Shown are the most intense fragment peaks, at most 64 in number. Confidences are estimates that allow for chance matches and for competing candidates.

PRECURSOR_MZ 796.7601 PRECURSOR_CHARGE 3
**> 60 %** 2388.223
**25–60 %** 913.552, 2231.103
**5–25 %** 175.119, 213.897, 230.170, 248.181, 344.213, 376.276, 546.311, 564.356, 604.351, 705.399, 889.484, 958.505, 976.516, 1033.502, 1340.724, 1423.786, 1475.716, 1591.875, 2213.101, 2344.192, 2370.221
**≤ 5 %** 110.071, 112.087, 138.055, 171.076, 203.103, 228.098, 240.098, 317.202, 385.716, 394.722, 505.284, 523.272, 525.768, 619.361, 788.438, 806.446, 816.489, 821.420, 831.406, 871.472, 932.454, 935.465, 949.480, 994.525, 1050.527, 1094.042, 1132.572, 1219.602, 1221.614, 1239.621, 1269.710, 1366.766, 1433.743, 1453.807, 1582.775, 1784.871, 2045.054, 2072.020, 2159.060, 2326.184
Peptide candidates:
1) [+229.1629]-NPK[+229.1629]DPESNINSDNEK[+229.1629], confident, 99%
Molecular formula: C92[13C]12H169N24[15N]3O36 | Calculated monoisotopic mass: 2387.2537 Da | Matched intensity: 21% | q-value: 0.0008 | Organism: Homo sapiens | Neutral mass: 2387.258 Da | Order not shown by the fragments: P2-D4, P5-N8, S11-D12, N13-E14
Assigned peaks:
y1	376.276
y3	619.361
y5	821.420
y6	935.465
y11	1475.716
y14	2045.054
b1	344.213
b4	913.552
b8	1340.724
b9	1453.807
cleaved tag	230.170

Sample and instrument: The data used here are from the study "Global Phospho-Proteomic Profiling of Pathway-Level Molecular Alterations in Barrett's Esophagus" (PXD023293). organism=Homo sapiens. Recorded for this sample: material: esophageal biopsy; multiplexed: Barrett's esophagus, paired adjacent normal and non-Barrett's control biopsies. Digestion: trypsin. MS/MS acquired on Q Exactive HF-X. Fragment m/z values are singly charged equivalents where a charge could be assigned, and as recorded otherwise.